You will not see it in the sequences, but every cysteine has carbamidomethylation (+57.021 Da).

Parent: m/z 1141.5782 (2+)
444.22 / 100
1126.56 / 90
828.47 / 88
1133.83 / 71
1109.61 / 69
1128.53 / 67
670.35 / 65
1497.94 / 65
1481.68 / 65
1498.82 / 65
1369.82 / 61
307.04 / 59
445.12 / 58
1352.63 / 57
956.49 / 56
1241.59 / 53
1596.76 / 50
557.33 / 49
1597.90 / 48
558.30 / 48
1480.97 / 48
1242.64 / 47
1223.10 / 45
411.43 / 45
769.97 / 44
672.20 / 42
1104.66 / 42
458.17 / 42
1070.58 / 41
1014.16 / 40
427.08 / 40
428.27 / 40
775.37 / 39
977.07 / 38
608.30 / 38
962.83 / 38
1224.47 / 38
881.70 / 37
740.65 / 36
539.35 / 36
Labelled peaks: y3+ at 444.22, y10+ at 1126.56, y7+ at 828.47, y5+ at 670.35, y12+ at 1369.82, y2+ at 307.04, y8+ at 956.49, y11+ at 1241.59, y14+ at 1596.76, y4+ at 557.33, y14+ isotope at 1597.90, y11+ isotope at 1242.64, y4-H2O+ at 539.35
Peptide matches:
* IDESLQVQQDGIQSAILHCK, 0.99
Formula: C96H160N28O34S
Calculated monoisotopic mass: 2281.1372 Da
Precursor mass error: +2.0 ppm
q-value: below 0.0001
From protein: Membrane-associated kinase regulator 5 (MAKR5, Q9FLX4)

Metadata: The sample is from Arabidopsis thaliana. Sample details: treatment: CLE45 peptide; material: roots; dose: 20 nM; time: 3 h treatment; extract: anti-GFP immunoprecipitate, gel lane 15-250 kDa. The proteins had been digested by trypsin. Instrument: Orbitrap Fusion. Fragments were measured at unit resolution, so match them within 0.5 m/z.